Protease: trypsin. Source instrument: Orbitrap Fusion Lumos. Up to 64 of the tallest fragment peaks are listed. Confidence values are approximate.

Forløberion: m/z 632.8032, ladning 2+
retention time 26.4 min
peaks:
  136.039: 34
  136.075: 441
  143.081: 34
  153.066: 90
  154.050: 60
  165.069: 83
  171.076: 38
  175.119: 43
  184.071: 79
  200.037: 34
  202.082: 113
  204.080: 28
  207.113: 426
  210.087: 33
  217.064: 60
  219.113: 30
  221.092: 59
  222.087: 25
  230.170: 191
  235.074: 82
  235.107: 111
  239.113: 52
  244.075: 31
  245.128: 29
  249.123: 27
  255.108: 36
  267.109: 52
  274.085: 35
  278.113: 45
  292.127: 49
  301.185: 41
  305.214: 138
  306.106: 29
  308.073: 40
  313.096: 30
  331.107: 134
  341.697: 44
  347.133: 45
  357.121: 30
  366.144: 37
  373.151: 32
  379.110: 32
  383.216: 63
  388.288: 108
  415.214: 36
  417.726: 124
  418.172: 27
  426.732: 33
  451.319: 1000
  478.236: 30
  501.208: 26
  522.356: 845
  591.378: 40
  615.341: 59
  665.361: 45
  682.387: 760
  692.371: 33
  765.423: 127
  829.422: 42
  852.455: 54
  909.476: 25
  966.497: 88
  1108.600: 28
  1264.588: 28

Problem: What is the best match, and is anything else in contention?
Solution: AYGGSM[Oxidation]C[Carbamidomethyl]AK[TMTpro]
Chance of being right: 99%

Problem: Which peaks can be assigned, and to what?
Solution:
mz,ion
136.075,imm. Y
184.071,int. GGS-H2O
202.082,int. GGS
207.113,a_2
217.064,int. SM[Oxidation]-H2O
221.092,int. YG
235.074,int. SM[Oxidation]
235.107,b_2
278.113,int. YGG
292.127,b_3
305.214,whole tag
308.073,int. M[Oxidation]C[Carbamidomethyl]
379.110,int. M[Oxidation]C[Carbamidomethyl]A
383.216,y_4-CH4SO²⁺
415.214,y_4²⁺
418.172,b_5-H2O
451.319,y_1
478.236,y_6-H2O²⁺
522.356,y_2
665.361,y_3-NH3
682.387,y_3
765.423,y_4-CH4SO
829.422,y_4
852.455,y_5-CH4SO
909.476,y_6-CH4SO
966.497,y_7-CH4SO

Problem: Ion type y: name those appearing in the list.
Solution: y1, y2, y3 and y4.

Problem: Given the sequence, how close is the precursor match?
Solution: m/z calculated: 632.8029. Resulting error: +0.5 ppm.

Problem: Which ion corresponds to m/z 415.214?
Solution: It is y_4²⁺ at m/z 415.214: the last 4 residues (MCAK), charge 2+.

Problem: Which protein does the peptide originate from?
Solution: Large ribosomal subunit protein eL34 (Rpl34, Q9D1R9), residues 77 to 85.